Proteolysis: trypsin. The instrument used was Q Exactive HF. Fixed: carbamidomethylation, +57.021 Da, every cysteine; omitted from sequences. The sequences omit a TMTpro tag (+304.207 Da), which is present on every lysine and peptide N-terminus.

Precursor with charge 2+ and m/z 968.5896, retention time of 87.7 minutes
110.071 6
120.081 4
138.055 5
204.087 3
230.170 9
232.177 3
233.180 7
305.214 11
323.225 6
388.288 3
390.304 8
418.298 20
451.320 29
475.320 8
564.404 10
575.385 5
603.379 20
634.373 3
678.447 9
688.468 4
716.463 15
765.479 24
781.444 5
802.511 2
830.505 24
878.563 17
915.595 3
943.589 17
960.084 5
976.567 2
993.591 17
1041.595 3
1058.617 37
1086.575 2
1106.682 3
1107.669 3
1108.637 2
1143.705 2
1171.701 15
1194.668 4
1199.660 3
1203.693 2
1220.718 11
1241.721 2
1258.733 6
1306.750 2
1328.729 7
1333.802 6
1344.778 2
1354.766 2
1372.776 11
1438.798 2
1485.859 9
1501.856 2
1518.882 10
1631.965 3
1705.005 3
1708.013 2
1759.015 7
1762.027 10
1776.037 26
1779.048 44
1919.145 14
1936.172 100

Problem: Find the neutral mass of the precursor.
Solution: Using (m/z − 1.00728) × 2, the mass is 1935.165 Da.

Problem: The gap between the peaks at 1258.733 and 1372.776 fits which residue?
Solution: The distance between the peaks is 114.043, which fits the residue mass of asparagine (N), 114.043.

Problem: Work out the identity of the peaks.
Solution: y1 451.320; y2 564.404; y3 678.447; y4 765.479; y5 878.563; y6 993.591; y7 1106.682; y8 1220.718; y9 1333.802; y11 1518.882; b1 418.298; b2 475.320; b3 603.379; b4 716.463; b5 830.505; b6 943.589; b7 1058.617; b8 1171.701; b9 1258.733; b10 1372.776; b11 1485.859; y6-NH3 976.567; y8-NH3 1203.693; y11-NH3 1501.856; b7-NH3 1041.595; b10-H2O 1354.766; a1 390.304; a3 575.385; a4 688.468; a5 802.511; a6 915.595; a8 1143.705; a10 1344.778; precursor-NH3 2+ 960.084; precursor 1936.172; whole tag 305.214

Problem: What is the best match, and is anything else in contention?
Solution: LGQLNIDISNIK
Match probability: 99%

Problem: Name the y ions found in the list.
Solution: y1, y2, y3, y4, y5, y6, y7, y8, y9 and y11.

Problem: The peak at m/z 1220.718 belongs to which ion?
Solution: Ion: y8. m/z: 1220.718. Corresponds to the last 8 residues (NIDISNIK), charge 1+.